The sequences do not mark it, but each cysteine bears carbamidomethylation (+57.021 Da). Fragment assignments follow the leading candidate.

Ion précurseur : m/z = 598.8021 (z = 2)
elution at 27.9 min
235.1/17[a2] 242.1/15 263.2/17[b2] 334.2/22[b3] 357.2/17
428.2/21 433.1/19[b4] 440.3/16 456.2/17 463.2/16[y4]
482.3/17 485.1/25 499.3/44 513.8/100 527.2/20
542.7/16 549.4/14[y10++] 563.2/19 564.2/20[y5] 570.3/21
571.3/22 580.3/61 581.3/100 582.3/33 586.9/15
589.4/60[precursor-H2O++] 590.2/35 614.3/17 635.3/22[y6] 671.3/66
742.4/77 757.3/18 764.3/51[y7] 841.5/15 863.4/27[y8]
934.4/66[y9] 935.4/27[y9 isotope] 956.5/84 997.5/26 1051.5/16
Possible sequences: {"VYAVEATNMAK": "99%"}
Error: -0.9 ppm
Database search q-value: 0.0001
Protein: Protein arginine N-methyltransferase domain-containing protein (CHLRE_12g558100v5, A8JGX5)
Residues: 88-98
Neutral mass: 1195.590 Da

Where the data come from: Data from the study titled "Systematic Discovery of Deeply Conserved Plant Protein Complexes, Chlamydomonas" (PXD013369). Sampled organism(s): Chlamydomonas reinhardtii. The sample: run type: fraction series; material: whole cells; fraction: 50. The protein sample was treated with trypsin for digestion. Precursors were fragmented using CID. The fragment scans are low resolution (about ±0.5 m/z).